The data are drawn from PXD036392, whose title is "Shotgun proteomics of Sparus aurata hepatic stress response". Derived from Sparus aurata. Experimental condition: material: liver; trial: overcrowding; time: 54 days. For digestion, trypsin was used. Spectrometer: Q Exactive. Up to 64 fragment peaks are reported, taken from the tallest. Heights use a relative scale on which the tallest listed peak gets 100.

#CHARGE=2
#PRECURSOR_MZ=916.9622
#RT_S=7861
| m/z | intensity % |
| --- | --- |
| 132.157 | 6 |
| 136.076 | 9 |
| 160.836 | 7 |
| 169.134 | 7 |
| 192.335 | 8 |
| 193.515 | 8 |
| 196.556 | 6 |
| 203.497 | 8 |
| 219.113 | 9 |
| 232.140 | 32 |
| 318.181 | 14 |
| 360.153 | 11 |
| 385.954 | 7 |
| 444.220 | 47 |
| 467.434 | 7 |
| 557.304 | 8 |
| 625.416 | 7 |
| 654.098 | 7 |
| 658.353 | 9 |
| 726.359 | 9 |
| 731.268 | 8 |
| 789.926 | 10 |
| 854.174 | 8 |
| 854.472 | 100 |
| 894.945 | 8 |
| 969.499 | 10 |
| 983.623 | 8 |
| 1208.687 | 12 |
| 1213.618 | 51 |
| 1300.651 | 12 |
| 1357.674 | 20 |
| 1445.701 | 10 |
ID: GIFASGSPFDPVTLPDGR
Conf.: very high
Formula: C83H125N21O26; Calculated monoisotopic mass: 1831.9105 Da; Share of listed intensity explained: 67%; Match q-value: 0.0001; From protein: Malic enzyme (ME1, A0A671WGN2); Protein positions: 471-488; Taxon: Sparus aurata; Measured neutral mass: 1831.910 Da; Stretches of unproven order: G1-F3, A4-S5, P8-F9, P11-V12, P15-D16, G17-R18
Marked peaks: 232.14 is y2, 444.22 is y4, 557.30 is y5, 658.35 is y6, 854.47 is y8, 969.50 is y9, 1213.62 is y11, 1300.65 is y12, 1357.67 is y13, 318.18 is b3, 219.11 is internal FA, 360.15 is internal PFD